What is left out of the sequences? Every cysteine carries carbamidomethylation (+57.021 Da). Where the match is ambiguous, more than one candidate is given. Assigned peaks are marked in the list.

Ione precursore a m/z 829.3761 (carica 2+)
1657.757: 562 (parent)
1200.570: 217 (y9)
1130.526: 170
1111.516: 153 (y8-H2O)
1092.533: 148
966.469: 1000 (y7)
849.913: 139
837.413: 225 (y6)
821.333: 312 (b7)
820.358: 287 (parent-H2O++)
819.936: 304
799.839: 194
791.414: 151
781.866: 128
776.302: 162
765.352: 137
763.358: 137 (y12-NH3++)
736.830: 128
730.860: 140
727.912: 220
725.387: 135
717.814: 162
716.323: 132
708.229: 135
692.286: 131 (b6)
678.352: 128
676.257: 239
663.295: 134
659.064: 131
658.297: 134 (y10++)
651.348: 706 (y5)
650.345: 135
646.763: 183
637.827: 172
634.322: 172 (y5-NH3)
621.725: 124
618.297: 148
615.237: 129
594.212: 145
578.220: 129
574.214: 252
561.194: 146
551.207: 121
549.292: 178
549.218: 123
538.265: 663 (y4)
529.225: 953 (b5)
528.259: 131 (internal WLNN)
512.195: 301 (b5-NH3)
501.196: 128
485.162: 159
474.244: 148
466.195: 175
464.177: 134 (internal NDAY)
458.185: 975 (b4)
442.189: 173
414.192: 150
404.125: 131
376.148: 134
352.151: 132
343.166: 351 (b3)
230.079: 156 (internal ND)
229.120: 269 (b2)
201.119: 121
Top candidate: DLNDAYEWLNNYK
Confidence: 0.99
Matched intensity: 54%
Bonds covered: 8 of 12
Measured neutral mass: 1656.738 Da
Residues whose order the peaks leave open: D1-L2, N10-K13

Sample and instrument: Taxonomy: Saccharomyces cerevisiae. Experimental condition: strain: BY4741; material: isolated vacuoles; genotype: wild type; time: stationary phase. The peptides come from proteins digested with trypsin.